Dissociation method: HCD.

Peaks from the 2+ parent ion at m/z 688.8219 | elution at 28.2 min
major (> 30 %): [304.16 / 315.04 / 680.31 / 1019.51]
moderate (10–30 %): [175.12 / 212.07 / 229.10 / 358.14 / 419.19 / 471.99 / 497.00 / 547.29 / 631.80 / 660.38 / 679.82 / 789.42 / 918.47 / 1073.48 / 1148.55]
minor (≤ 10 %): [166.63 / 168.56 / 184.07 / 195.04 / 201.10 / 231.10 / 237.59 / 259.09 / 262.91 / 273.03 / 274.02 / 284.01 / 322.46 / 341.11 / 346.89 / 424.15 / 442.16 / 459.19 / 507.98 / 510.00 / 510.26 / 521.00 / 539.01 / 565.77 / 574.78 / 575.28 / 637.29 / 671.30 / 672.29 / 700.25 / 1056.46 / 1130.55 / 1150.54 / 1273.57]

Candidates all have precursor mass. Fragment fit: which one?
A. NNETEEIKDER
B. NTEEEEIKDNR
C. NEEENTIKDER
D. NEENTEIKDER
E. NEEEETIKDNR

A, namely NNETEEIKDER. b and y ions that find a matching peak: 16 for A, 2 for B, 7 for C, 8 for D and 2 for E.

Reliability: 0.99
Fragment matches: y1 at 175.12 | a2 at 201.10 | b2-17 at 212.07 | b2 at 229.10 | int ET at 231.10 | int EE at 259.09 | y2 at 304.16 | b3-17 at 341.11 | b3 at 358.14 | y3 at 419.19 | b4-17 at 442.16 | b4 at 459.19 | y8(2+) at 510.26 | y4 at 547.29 | y9-18(2+) at 565.77 | y9(2+) at 574.78 | y10(2+) at 631.80 | y5 at 660.38 | parent-18(2+) at 679.82 | parent-17(2+) at 680.31 | b6-17 at 700.25 | y6 at 789.42 | y7 at 918.47 | y8 at 1019.51 | b9-17 at 1056.46 | b9 at 1073.48 | y9-18 at 1130.55 | y9 at 1148.55